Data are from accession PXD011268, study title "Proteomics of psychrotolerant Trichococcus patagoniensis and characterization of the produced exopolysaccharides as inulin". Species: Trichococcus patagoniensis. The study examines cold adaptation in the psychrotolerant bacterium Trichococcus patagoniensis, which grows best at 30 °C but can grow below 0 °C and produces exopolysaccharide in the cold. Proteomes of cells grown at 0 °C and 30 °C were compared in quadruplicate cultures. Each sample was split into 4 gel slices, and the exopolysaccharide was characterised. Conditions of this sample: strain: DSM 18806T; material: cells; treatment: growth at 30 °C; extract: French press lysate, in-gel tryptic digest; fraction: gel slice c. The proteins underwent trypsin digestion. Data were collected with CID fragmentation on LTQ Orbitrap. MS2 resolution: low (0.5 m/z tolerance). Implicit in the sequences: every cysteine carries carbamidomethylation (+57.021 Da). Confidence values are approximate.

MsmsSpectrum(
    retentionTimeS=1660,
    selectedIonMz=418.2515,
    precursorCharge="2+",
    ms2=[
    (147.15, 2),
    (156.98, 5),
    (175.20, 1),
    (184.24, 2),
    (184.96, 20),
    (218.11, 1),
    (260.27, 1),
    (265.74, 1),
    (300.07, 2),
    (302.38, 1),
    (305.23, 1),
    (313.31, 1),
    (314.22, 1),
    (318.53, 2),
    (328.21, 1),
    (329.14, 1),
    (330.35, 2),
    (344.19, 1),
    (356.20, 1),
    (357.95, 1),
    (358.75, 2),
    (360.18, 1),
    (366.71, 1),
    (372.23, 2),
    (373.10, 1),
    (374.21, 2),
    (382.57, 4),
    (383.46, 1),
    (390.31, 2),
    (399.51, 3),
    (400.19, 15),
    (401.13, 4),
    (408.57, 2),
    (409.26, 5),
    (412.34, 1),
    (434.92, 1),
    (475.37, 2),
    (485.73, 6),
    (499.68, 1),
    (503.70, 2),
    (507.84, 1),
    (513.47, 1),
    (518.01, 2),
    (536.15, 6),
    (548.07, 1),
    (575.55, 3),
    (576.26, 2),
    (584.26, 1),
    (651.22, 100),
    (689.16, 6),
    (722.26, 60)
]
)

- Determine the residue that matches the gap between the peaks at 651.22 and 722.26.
  Here the gap is 71.04, a match for alanine (A) with its residue mass of 71.04.

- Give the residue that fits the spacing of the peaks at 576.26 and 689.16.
  Delta = 112.90; match: leucine or isoleucine (L/I) (residue mass 113.08).

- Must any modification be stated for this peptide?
  No modification to report.

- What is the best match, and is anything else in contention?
  IADYLLK (0.99)

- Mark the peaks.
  {"156.98": "a2", "184.96": "b2", "409.26": "precursor-H2O++", "536.15": "y4", "576.26": "b5", "651.22": "y5", "689.16": "b6", "722.26": "y6"}